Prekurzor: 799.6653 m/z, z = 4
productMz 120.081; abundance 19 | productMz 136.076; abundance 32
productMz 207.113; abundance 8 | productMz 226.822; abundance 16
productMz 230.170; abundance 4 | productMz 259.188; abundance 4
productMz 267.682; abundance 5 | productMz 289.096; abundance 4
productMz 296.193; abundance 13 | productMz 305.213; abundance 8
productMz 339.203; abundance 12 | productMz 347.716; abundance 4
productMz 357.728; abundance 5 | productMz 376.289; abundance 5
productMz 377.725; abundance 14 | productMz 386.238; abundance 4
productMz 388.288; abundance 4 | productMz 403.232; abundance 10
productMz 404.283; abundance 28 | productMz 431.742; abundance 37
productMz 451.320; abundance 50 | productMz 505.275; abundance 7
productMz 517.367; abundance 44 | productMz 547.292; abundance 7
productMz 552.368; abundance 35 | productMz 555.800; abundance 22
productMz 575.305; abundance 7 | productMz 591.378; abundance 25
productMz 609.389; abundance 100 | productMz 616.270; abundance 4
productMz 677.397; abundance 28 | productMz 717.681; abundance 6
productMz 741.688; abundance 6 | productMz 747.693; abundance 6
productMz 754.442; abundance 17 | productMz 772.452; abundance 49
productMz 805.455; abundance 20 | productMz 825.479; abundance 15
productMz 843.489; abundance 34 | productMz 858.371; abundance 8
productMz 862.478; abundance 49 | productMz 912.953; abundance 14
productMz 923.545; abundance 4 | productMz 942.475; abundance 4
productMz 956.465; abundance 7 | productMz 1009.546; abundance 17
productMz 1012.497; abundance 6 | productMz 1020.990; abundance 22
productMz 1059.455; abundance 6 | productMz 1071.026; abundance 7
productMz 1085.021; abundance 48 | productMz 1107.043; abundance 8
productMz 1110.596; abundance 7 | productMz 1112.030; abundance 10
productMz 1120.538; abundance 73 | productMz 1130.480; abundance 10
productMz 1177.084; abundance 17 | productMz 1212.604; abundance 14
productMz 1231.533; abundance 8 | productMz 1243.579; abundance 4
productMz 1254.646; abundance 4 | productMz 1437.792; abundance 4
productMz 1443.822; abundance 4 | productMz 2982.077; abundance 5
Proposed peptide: (tmtpro)-VIC(cam)QGFTGSQGTFHSEQAIAYGTK(tmtpro)
ID confidence: very strong
Other contenders: none found
Elemental formula: C129[13C]14H221N33[15N]4O43S
Calculated mass: 3194.6316 Da
Error: +0.2 ppm
Bond coverage: 18 of 23
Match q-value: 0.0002
Precursor neutral mass: 3194.632 Da
Order not shown by the fragments: G8-S9, Q10-H14
Annotated peaks: 451.32 -> y1, 552.37 -> y2, 609.39 -> y3, 772.45 -> y4, 843.49 -> y5, 404.28 -> b1, 517.37 -> b2, 677.40 -> b3, 805.46 -> b4, 862.48 -> b5, 1009.55 -> b6, 1110.60 -> b7, 1254.65 -> b9, 912.95 -> b14++, 956.47 -> b15++, 1020.99 -> b16++, 1085.02 -> b17++, 1120.54 -> b18++, 1177.08 -> b19++, 1212.60 -> b20++, 267.68 -> y2-H2O++, 591.38 -> y3-H2O, 296.19 -> y3-H2O++, 754.44 -> y4-H2O, 377.73 -> y4-H2O++, 825.48 -> y5-H2O, 1112.03 -> b18-NH3++, 376.29 -> a1, 289.10 -> internal C(cam)Q, 120.08 -> F immonium, 136.08 -> Y immonium, 305.21 -> whole tag

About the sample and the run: Enzyme used for proteolysis: trypsin. MS instrument: Orbitrap Fusion Lumos.